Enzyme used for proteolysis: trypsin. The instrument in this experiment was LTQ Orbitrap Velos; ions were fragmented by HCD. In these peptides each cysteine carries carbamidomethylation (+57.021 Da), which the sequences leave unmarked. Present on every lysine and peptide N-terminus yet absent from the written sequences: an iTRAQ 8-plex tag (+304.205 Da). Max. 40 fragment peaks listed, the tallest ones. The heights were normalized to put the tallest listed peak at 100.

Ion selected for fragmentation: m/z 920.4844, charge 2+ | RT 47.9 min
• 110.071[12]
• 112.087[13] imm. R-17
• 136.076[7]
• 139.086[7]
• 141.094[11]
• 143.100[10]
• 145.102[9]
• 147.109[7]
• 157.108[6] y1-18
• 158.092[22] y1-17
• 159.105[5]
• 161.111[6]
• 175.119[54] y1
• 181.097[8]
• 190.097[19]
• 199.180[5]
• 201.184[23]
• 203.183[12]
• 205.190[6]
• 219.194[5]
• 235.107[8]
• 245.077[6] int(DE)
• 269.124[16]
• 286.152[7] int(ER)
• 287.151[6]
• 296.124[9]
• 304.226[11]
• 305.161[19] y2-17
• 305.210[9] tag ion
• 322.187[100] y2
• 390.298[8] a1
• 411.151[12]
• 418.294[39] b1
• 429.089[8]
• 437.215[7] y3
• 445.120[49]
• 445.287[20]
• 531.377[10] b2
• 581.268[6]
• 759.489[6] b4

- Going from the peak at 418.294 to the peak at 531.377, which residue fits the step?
  Peak-to-peak difference 113.083; matches leucine or isoleucine (L/I), residue mass 113.084.

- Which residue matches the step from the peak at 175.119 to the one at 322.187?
  Gap: 147.068 | Match: phenylalanine (F) | Residue mass: 147.068

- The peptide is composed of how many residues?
  Peptide length = 12 residues.

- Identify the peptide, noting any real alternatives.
  LLLDERPM[Oxidation]DDFR
Confidence in the match: 99%

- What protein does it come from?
  PNMA family member 8B (Pnma8b, D3ZQN3, Rattus norvegicus), residues 109 to 120.

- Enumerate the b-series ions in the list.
  b1, b2 and b4.